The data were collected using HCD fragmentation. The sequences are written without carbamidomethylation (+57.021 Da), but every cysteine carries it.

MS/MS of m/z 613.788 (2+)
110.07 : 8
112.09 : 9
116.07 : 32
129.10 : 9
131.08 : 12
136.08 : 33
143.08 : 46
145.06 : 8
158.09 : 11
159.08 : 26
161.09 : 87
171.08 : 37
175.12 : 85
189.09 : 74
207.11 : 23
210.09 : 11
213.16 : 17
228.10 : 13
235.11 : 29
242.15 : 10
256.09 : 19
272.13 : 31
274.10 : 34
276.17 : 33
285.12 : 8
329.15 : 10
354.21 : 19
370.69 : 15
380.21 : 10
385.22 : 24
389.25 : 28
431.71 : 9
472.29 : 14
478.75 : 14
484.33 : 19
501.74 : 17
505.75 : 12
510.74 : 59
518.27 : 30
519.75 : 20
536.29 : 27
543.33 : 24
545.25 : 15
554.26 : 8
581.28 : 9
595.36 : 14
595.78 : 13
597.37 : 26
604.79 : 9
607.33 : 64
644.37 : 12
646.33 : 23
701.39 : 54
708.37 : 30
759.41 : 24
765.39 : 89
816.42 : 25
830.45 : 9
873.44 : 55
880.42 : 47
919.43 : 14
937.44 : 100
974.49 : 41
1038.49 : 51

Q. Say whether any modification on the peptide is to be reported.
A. Modified: yes (oxidation on M9).

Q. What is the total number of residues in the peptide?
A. Residues: 12.

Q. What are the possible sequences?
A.
1. TSTGDGTAM[Oxidation]ITR [0.99]

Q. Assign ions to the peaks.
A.
112.09	immonium R-NH3
131.08	int TG-CO
158.09	y1-NH3
159.08	int TG
161.09	a2
171.08	b2-H2O
175.12	y1
189.09	b2
256.09	int TGD-H2O
272.13	b3-H2O
274.10	int TGD
276.17	y2
329.15	b4-H2O
389.25	y3
431.71	y8-H2O 2+
472.29	y4-CH4SO
510.74	y10-H2O 2+
519.75	y10 2+
536.29	y4
543.33	y5-CH4SO
554.26	y11-H2O 2+
604.79	precursor-H2O 2+
607.33	y5
644.37	y6-CH4SO
701.39	y7-CH4SO
708.37	y6
765.39	y7
816.42	y8-CH4SO
873.44	y9-CH4SO
880.42	y8
919.43	y9-H2O
937.44	y9
974.49	y10-CH4SO
1038.49	y10

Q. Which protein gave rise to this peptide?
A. Succinate dehydrogenase [ubiquinone] flavoprotein subunit, mitochondrial (SDHA, P31040), residues 271 to 282.

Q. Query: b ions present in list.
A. b2.

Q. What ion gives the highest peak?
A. m/z: 937.44 | Ion: y9 | Description: the last 9 residues (GDGTAMITR), charge 1+